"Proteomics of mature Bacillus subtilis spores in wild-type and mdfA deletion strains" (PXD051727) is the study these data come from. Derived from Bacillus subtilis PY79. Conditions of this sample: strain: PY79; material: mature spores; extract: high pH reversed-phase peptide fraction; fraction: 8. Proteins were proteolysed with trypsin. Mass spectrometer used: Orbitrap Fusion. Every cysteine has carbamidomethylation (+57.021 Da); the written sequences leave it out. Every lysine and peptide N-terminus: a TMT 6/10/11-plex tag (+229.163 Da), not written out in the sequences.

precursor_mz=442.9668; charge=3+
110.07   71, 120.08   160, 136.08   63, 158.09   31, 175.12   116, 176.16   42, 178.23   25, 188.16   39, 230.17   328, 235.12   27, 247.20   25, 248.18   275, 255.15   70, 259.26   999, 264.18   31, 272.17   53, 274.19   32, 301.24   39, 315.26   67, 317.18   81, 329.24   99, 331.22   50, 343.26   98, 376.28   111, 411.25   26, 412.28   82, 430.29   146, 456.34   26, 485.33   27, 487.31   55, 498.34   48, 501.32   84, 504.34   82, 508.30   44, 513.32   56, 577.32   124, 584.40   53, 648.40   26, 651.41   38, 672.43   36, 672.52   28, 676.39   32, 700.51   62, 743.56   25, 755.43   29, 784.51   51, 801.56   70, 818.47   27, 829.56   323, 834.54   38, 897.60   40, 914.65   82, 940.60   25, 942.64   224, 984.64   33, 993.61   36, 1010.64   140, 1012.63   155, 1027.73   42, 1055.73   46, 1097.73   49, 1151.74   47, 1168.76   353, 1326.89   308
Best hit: LKELIPR (very strong, 99%)
Formula: C56[13C]8H113N13[15N]2O14
Theoretical neutral mass: 1325.8801 Da
Share of listed intensity explained: 33%
Cleavages seen: 6 of 6
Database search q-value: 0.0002
Measured neutral mass: 1325.879 Da
Order not shown by the fragments: none
Peak labels:
158.09 → y1-NH3
175.12 → y1
230.17 → tag ion
255.15 → y2-NH3
272.17 → y2
315.26 → a1
343.26 → b1
498.34 → y4
672.52 → a2
700.51 → b2
801.56 → a3
829.56 → b3
914.65 → a4
942.64 → b4
984.64 → y6
1027.73 → a5
1055.73 → b5
1326.89 → prec